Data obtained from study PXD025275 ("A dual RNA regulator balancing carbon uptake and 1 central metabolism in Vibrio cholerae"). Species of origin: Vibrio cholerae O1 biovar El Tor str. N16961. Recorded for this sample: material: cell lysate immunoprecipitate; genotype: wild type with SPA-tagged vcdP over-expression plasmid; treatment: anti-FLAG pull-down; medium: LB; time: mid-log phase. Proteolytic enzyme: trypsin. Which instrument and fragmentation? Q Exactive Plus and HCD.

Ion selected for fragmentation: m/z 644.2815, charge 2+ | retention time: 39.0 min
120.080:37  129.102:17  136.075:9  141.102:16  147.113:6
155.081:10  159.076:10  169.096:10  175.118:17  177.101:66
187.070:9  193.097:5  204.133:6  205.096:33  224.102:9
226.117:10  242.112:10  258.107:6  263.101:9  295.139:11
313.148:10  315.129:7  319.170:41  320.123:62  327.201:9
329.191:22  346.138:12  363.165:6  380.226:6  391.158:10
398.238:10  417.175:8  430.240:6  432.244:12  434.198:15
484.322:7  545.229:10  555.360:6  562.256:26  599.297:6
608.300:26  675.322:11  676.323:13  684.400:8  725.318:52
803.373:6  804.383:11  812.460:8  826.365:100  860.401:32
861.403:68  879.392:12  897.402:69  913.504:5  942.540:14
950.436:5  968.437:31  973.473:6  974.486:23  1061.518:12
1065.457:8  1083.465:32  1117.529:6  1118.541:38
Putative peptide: GFDAATYQDGSR, probability 99%
Mods: none
Formula: C54H78N16O21
Calculated monoisotopic mass: 1286.5527 Da
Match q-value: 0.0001
Protein match: Iron(III) compound receptor (VC_0200, Q9KVE6)
Stretches of unproven order: G1-F2, G10-S11
Marked peaks: immonium F 120.080; immonium Y 136.075; int. DA-CO 159.076; y1 175.118; a2 177.101; int. DA 187.070; b2 205.096; int. DAA 258.107; int. FD 263.101; y3 319.170; b3 320.123; y6 2+ 363.165; b4 391.158; y4-NH3 417.175; y4 434.198; b6-H2O 545.229; y5 562.256; y6 725.318; y7 826.365; y8-H2O 879.392; y8 897.402; y9-H2O 950.436; y9 968.437; y10-H2O 1065.457; y10 1083.465